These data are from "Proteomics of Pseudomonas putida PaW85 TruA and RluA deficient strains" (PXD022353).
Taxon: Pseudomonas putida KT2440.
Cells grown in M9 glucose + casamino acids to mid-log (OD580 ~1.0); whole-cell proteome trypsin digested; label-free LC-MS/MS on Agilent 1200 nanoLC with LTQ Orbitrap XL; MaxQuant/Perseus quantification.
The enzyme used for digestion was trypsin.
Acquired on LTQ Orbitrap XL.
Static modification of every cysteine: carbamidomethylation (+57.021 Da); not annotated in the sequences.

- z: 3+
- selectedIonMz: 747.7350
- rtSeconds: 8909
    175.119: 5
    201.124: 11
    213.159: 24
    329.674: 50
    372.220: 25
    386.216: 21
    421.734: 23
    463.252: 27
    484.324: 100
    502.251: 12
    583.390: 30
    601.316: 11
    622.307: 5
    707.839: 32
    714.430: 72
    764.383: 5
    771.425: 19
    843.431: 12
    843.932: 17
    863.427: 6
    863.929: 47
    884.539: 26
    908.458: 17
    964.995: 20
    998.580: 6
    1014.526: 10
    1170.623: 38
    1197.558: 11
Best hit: HGAVHVGIATQGDNGLMVPVLR (prob. 99%)
PTMs: none
Chemical formula: C97H161N31O28S
Calculated monoisotopic mass: 2240.1848 Da
Precursor error: -0.7 ppm
Share of listed intensity explained: 74%
Bonds covered: 13 of 21
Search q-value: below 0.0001
Interpreted peaks: 175.119 = y1, 484.324 = y4, 583.390 = y5, 714.430 = y6, 884.539 = y8, 998.580 = y9, 1170.623 = y11, 502.251 = b5, 601.316 = b6, 329.674 = b7 2+, 771.425 = b8, 386.216 = b8 2+, 421.734 = b9 2+, 622.307 = b13 2+, 707.839 = b15 2+, 764.383 = b16 2+, 463.252 = b10-H2O 2+, 213.159 = int VL